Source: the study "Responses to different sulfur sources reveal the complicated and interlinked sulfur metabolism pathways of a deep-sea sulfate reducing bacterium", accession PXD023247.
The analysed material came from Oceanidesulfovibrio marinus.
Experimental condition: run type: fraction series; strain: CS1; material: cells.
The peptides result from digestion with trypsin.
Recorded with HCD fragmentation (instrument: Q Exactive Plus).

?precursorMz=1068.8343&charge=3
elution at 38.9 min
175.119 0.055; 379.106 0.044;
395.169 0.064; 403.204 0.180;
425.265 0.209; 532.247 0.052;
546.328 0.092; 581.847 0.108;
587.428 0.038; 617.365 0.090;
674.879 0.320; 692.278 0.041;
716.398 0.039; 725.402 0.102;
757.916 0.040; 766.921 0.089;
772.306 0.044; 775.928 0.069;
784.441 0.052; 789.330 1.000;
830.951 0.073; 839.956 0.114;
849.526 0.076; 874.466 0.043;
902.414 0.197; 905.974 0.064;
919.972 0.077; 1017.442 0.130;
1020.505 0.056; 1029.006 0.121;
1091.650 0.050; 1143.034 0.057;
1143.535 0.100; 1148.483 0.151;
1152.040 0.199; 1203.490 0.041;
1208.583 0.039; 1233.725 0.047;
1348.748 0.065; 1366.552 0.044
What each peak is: 175.119 (y1), 379.106 (int(C[Carbamidomethyl]W[Dioxidation])), 395.169 (y7^2+), 403.204 (y4), 425.265 (b3^2+), 532.247 (y5), 546.328 (b5^2+), 581.847 (b6^2+), 587.428 (b1), 617.365 (b7^2+), 674.879 (b8^2+), 692.278 (y6), 716.398 (b9-18^2+), 725.402 (b9^2+), 766.921 (b10-18^2+), 772.306 (y7-17), 775.928 (b10^2+), 789.330 (y7), 830.951 (b11-18^2+), 839.956 (b11^2+), 849.526 (b3), 902.414 (y8), 919.972 (b12^2+), 1017.442 (y9), 1029.006 (b13^2+), 1091.650 (b5), 1143.034 (b15-18^2+), 1143.535 (b15-17^2+), 1148.483 (y10), 1152.040 (b15^2+), 1208.583 (b16^2+), 1233.725 (b7), 1348.748 (b8), 1366.552 (y11)
First choice: [TMT6plex]-K[TMT6plex]FDIEAADTTQC[Carbamidomethyl]W[Dioxidation]MDIPC[Carbamidomethyl]EGGNR [0.90]
Mods: a TMT 6/10/11-plex tag on the N-terminus, a TMT 6/10/11-plex tag on K1, carbamidomethylation on C12, dioxidation on W13 and carbamidomethylation on C18; Theoretical neutral mass: 3203.4728 Da; Intensity explained: 93%; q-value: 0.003; Protein's organism: Oceanidesulfovibrio marinus; Residues whose order the peaks leave open: F2-D3, I4-E5, G20-N22